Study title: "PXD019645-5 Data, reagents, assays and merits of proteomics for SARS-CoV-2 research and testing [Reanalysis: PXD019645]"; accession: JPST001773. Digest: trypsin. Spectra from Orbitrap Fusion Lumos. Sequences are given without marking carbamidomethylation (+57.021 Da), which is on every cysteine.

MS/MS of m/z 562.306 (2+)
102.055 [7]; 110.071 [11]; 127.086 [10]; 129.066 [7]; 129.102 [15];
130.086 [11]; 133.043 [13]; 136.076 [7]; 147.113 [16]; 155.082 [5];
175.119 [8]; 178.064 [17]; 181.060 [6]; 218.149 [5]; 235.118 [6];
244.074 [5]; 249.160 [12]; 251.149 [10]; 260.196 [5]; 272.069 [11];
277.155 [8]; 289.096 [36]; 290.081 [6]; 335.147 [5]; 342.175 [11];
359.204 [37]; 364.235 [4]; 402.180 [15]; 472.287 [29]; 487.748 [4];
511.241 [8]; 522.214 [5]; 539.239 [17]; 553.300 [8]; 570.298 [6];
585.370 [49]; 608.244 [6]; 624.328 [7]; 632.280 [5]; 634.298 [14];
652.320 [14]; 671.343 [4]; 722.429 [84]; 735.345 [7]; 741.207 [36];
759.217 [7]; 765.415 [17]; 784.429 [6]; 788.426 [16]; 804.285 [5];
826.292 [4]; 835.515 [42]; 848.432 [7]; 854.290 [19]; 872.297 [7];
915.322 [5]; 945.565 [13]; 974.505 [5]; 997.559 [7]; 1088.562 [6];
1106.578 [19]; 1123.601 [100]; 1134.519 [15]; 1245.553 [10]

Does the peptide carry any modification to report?
No.

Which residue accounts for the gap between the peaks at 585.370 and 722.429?
The gap amounts to 137.059; the matching residue is histidine (H) at residue mass 137.059.

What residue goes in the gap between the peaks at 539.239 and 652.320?
The gap amounts to 113.081; the matching residue is leucine or isoleucine (L/I) at residue mass 113.084.

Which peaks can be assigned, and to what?
175.119 -> y1 +R; 359.204 -> y3 +PS; 472.287 -> y4 +L; 585.370 -> y5 +L; 722.429 -> y6 +H; 835.515 -> y7 +L; 289.096 -> b2 +CQ; 402.180 -> b3 +L; 539.239 -> b4 +H; 652.320 -> b5 +L; 342.175 -> y3-NH3; 945.565 -> y8-H2O; 272.069 -> b2-NH3; 522.214 -> b4-NH3; 133.043 -> a1; 511.241 -> a4; 624.328 -> a5; 553.300 -> parent-H2O++; 1123.601 -> parent; 251.149 -> internal-LH; 364.235 -> internal-LHL; 110.071 -> H immonium

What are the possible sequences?
CQLHLLPSR
Chance of being right: 99%

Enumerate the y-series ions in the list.
y1, y3, y4, y5, y6 and y7.

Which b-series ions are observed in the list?
b2, b3, b4 and b5.

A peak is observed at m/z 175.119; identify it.
The signal at m/z 175.119 is annotated y1: the last residue (R), charge 1+.

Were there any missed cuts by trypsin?
Zero missed sites.